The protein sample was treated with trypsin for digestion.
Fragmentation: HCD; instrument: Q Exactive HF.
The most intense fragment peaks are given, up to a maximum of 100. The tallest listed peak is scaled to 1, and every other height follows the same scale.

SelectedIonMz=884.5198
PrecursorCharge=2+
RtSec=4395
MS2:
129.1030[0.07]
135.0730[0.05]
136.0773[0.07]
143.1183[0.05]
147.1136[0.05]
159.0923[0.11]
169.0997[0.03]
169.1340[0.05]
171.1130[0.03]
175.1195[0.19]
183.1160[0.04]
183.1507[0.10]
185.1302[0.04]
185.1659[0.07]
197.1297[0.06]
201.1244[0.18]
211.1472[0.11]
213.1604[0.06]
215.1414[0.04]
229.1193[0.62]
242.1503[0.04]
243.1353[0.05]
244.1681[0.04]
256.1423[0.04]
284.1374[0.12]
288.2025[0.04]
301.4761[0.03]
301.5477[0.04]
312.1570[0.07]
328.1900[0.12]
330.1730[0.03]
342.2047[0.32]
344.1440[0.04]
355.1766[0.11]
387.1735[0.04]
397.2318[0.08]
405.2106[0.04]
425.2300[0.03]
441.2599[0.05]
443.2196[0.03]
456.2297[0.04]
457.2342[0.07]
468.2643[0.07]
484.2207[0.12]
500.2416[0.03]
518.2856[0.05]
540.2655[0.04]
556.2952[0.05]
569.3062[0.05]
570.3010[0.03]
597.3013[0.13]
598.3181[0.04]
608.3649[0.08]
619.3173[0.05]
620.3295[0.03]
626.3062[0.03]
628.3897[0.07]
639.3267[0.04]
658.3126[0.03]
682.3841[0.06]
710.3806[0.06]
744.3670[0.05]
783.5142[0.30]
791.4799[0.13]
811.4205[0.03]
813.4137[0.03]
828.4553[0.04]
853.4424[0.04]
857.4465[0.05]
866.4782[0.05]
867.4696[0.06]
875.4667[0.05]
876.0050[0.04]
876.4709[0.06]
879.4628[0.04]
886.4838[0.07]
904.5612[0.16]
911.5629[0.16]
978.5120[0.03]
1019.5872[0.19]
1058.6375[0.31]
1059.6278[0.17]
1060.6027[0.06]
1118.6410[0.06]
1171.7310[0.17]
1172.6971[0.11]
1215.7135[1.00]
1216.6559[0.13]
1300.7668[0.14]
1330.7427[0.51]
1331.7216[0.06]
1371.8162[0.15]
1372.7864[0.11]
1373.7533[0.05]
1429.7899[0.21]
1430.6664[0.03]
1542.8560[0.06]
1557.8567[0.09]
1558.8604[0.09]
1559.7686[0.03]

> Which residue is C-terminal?
R = arginine.

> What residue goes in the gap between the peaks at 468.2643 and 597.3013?
A residue mass of 129.0426, that of glutamine (Q) with deamidation, matches the observed gap of 129.0370.

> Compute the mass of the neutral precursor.
1767.025 Da, where the mass equals 2 times (m/z − 1.00728).

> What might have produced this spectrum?
LPWAQ[Deamidated]LFQPTIALLR
ID confidence: 99%

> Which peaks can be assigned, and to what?
175.1195,y1
288.2025,y2
783.5142,y7
911.5629,y8
1058.6375,y9
1171.7310,y10
1300.7668,y11
1371.8162,y12
1557.8567,y13
211.1472,b2
468.2643,b4
597.3013,b5
710.3806,b6
857.4465,b7
183.1507,a2
569.3062,a5
876.0050,prec-NH3++
355.1766,internal PWA
484.2207,internal PWAQ[Deamidated]
159.0923,immonium W
1558.8604,y13 13C

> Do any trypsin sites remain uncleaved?
There are none.

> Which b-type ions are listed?
b2, b4, b5, b6 and b7.